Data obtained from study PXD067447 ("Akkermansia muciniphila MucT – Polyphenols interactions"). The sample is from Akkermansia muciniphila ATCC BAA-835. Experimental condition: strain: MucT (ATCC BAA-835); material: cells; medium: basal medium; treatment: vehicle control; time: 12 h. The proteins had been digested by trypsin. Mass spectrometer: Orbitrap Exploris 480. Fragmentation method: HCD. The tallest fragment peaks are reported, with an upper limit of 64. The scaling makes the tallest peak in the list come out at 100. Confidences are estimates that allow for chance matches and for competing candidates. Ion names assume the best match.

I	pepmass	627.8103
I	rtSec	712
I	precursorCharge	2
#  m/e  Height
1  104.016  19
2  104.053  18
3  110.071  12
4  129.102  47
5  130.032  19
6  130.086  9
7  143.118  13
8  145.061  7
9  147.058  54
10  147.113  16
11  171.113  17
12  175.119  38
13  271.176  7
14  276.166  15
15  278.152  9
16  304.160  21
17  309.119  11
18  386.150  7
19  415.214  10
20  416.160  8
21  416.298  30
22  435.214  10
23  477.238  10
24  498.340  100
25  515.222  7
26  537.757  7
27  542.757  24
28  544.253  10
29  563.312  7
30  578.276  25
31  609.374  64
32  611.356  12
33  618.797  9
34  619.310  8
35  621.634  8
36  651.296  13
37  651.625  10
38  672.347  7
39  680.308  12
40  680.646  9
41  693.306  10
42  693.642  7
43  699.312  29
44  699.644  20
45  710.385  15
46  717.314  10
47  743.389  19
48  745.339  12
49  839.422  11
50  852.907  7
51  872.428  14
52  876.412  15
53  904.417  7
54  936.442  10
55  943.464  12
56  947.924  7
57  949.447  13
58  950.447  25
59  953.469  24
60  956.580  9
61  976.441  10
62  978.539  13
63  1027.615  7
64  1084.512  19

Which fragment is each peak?
147.11 y1+ +K; 435.21 y4+ +SNS; 563.31 y5+ +K; 710.39 y6+ +F; 839.42 y7+ +E; 953.47 y8+ +N; 477.24 y8++; 1084.51 y9+ +M; 542.76 y9++; 578.28 y10++ +A; 171.11 b2+ +VA; 129.10 y1-H2O+; 130.09 y1-NH3+; 936.44 y8-NH3+; 143.12 a2+; 618.80 precursor-H2O++; 104.05 imm M

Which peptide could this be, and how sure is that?
VAMNEFKSNSK [almost certain, 99%]

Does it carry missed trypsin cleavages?
Yes: after K7 (1 in all).

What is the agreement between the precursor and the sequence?
The calculated m/z is 627.8110, so the error is -1.1 ppm.

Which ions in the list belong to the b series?
b2.